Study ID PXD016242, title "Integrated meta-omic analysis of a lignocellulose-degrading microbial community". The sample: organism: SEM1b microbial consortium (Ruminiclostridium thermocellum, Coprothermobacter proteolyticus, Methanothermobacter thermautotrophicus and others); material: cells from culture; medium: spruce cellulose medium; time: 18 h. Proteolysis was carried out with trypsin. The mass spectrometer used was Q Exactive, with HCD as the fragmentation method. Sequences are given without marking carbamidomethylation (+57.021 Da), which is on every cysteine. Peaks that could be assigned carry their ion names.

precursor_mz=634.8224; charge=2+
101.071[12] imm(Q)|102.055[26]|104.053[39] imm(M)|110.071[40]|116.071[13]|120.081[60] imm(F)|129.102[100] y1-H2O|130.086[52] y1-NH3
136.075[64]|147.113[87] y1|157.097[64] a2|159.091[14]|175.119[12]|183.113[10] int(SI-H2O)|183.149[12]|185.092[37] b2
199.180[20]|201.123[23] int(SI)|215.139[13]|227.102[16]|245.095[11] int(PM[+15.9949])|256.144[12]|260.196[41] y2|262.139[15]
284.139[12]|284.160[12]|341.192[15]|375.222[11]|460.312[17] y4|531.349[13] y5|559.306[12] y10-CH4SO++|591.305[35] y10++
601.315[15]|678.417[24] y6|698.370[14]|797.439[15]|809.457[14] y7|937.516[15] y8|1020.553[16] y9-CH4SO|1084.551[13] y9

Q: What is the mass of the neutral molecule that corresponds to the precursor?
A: 1267.630 Da, calculated as (m/z − 1.00728) × 2.

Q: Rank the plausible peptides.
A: SPM[+15.9949]QMFASIIK
Certainty: near certain

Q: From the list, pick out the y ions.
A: y1, y2, y4, y5, y6, y7, y8, y9 and y10.

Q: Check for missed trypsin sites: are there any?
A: Missed cleavages: none.